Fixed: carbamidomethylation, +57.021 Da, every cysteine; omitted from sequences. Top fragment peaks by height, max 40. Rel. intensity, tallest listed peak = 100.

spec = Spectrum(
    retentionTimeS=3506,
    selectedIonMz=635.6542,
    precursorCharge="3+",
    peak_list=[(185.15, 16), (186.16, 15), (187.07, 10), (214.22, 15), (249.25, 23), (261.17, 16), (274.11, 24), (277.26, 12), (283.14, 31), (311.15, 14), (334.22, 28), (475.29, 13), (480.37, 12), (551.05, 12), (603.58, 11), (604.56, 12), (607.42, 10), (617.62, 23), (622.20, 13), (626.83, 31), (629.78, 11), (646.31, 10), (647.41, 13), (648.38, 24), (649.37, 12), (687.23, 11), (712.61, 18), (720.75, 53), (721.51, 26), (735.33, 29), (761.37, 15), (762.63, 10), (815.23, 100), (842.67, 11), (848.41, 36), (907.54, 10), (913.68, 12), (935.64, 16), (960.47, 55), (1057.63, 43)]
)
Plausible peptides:
1) YLGMPINGPFKPDHYR: 55%
2) anything else: 45%
Observed mass: 1903.941 Da
Interpreted peaks: 475.29 is y3 | 687.23 is y5 | 720.75 is y12++ | 277.26 is b2 | 334.22 is b3 | 249.25 is a2 | 647.41 is a6 | 815.23 is y14++ or y6 | 629.78 is prec-H2O+++

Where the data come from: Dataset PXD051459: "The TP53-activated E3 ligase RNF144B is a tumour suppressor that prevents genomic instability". The sample analysed here came from Mus musculus. The sample: material: oncogene-expressing (E1A, HRas G12V) mouse embryonic fibroblasts; genotype: control shRNA (Renilla); medium: DMEM with 10% FBS. Digestion protease: trypsin. MS instrument: Orbitrap Eclipse | fragmentation: HCD. Expect fragment mass errors of up to 0.5 m/z.